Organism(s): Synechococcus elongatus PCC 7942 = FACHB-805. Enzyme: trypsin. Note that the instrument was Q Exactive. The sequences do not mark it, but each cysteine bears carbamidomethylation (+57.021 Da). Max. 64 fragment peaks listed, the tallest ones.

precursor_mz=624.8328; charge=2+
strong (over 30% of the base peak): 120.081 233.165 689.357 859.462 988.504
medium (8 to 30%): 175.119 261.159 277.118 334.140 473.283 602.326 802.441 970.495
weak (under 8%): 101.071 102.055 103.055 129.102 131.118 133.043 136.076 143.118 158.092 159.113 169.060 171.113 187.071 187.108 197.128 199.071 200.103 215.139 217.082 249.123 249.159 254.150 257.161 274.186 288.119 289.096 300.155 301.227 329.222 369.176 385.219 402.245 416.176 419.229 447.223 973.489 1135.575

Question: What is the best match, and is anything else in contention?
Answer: LFEGISEAQVR
Reliability: 0.99

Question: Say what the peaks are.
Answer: {"175.12": "y1 +R", "274.19": "y2 +V", "402.25": "y3 +Q", "473.28": "y4 +A", "602.33": "y5 +E", "689.36": "y6 +S", "802.44": "y7 +I", "859.46": "y8 +G", "988.50": "y9 +E", "1135.58": "y10 +F", "261.16": "b2 +LF", "447.22": "b4 +EG", "158.09": "y1-NH3", "257.16": "y2-NH3", "385.22": "y3-NH3", "970.50": "y9-H2O", "233.17": "a2", "419.23": "a4", "143.12": "int. GI-CO", "169.06": "int. EG-H2O", "171.11": "int. GI", "187.07": "int. EG", "199.07": "int. SE-H2O", "200.10": "int. AQ", "217.08": "int. SE", "249.12": "int. FE-CO", "277.12": "int. FE", "288.12": "int. SEA", "300.16": "int. EGI", "334.14": "int. FEG", "416.18": "int. SEAQ", "101.07": "Q immonium", "102.06": "E immonium", "120.08": "F immonium"}

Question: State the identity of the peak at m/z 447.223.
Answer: m/z: 447.223 | Ion: b4 | Description: the first 4 residues (LFEG), charge 1+

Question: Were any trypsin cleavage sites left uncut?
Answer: Zero.